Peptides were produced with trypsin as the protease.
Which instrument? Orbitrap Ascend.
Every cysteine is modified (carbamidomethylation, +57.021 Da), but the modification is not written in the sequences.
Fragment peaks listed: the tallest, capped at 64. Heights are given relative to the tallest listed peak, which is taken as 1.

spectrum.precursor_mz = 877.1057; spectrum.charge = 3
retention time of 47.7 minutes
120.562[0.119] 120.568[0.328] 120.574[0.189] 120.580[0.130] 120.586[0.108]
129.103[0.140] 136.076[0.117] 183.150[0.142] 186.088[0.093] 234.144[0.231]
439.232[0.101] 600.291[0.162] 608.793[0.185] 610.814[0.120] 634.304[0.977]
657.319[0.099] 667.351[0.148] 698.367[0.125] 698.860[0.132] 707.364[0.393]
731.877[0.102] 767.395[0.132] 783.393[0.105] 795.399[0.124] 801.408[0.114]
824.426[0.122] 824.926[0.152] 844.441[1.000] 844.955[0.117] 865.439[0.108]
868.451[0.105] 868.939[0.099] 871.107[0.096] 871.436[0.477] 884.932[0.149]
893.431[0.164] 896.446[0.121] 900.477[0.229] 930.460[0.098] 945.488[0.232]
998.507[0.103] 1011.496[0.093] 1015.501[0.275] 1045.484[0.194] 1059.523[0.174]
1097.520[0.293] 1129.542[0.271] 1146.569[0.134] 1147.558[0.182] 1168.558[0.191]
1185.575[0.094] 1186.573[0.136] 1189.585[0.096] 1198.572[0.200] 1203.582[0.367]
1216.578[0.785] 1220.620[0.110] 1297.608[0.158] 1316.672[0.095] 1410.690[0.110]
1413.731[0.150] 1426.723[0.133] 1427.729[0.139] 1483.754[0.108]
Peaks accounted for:
234.144: y2+ +SK
634.304: y6+
844.441: y8+ +PL
945.488: y9+ +T
1059.523: y10+ +N
1146.569: y11+ +S
1203.582: y12+ +G
1316.672: y13+ +L
1413.731: y14+ +P
707.364: y14++
801.408: b7+
900.477: b8+ +V
1015.501: b9+ +D
1129.542: b10+ +N
1216.578: b11+ +S
608.793: b11++
657.319: b12++ +P
1426.723: b13+ +L
1483.754: b14+ +G
893.431: b17++ +SNT
998.507: b19++ +PL
1198.572: b23++
129.103: y1-H2O+
1185.575: y12-H2O+
698.367: y14-H2O++
783.393: b7-H2O+
1189.585: b23-H2O++
871.107: prec-H2O+++
871.436: prec-NH3+++
1186.573: y12-H2O+ iso1
1427.729: b13+ iso1
Ranking:
#1 STLLRDDVDNSPLGSNTPLPSSESK, 99%
Mods: none
Precursor mass error: +2.8 ppm
Matched intensity: 63%
Bond coverage: 13 of 24
Neutral mass: 2628.295 Da
Order not shown by the fragments: S1-D7, P18-L19, P20-E23, S24-K25
Likely co-fragmented peptide: SKKYELDQEVIEASNTQEVTYR [z=3] - y3+ 439.232, y6+ 795.399, y7+ 896.446, y9+ 1097.520, y10+ 1168.558, b10+ 1220.620, y11+ 1297.608, y12+ 1410.690